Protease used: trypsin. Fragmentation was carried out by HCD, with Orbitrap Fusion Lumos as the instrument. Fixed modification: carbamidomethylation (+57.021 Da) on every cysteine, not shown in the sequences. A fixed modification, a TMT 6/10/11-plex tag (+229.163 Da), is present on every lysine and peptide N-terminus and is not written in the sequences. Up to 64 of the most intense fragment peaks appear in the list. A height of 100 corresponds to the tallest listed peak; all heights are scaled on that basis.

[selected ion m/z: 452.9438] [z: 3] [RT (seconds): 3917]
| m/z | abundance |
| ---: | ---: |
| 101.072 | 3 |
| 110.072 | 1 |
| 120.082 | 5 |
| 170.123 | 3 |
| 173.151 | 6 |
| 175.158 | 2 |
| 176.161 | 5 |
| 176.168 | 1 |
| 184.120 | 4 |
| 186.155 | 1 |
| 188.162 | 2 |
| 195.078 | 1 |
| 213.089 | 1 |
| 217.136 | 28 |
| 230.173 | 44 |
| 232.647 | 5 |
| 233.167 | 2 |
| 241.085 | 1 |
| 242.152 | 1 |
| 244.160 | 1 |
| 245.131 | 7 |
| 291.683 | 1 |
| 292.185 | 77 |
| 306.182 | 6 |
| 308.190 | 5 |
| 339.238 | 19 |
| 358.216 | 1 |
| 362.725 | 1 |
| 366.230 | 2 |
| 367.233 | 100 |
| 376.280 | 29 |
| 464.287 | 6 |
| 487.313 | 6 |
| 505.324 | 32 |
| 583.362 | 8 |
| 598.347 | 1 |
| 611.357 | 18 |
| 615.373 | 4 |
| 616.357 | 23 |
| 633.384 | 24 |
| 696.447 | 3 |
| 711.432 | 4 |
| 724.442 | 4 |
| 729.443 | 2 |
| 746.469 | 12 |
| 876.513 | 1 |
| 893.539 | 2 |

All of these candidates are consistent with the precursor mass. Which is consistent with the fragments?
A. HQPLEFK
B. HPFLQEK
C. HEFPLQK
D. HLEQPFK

(B)

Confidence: very high
Interpreted peaks:
  101.072 immonium Q
  110.072 immonium H
  120.082 immonium F
  184.120 b1(2+)
  217.136 PF-CO internal
  230.173 whole tag
  232.647 b2(2+)
  242.152 LQ internal
  244.160 y2-H2O(2+)
  245.131 PF internal
  306.182 b3(2+)
  308.190 y3-H2O(2+)
  339.238 a1
  358.216 PFL internal
  362.725 b4(2+)
  367.233 b1
  376.280 y1
  464.287 b2
  487.313 y2-H2O
  505.324 y2
  583.362 a3
  611.357 b3
  615.373 y3-H2O
  616.357 y3-NH3
  633.384 y3
  696.447 a4
  724.442 b4
  729.443 y4-NH3
  746.469 y4
  876.513 y5-NH3
  893.539 y5